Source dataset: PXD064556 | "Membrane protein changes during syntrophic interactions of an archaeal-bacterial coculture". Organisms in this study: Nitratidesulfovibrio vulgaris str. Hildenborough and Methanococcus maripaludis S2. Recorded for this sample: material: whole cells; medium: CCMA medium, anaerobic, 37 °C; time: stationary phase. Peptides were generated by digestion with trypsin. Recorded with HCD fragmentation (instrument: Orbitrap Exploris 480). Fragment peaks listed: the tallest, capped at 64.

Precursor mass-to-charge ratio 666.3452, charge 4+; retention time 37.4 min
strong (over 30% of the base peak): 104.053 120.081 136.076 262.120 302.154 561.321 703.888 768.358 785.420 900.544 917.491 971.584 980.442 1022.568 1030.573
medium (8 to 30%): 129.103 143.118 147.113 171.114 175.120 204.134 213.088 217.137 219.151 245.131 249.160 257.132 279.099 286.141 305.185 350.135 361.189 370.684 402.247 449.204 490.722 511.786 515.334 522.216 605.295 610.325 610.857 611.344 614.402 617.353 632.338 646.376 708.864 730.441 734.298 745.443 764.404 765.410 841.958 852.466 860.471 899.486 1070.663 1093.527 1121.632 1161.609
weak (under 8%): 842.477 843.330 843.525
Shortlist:
1. FVKDDYPDIYDAVVGLNKAAYTGK, probability 99%
Intensity explained: 54%
Cleavages seen: 15 of 23
Species: Methanococcus maripaludis
Precursor neutral mass: 2661.352 Da
Explained peaks:
ion	m/z
imm. F	120.081
y1-H2O	129.103
imm. Y	136.076
AV-CO internal	143.118
y1	147.113
AV internal	171.114
y2	204.134
PD internal	213.088
a2	219.151
DY internal	279.099
DAV internal	286.141
y3	305.185
YDA internal	350.135
YDAV internal	449.204
b8++	490.722
y10++	511.786
y11++	561.321
b5	605.295
y6	610.325
y12++	610.857
y18+++	632.338
y13++	646.376
y14++	703.888
b6	768.358
y15++	785.420
y16++	841.958
y8	852.466
y17++	899.486
b8	980.442
y10	1022.568
b9	1093.527
y11	1121.632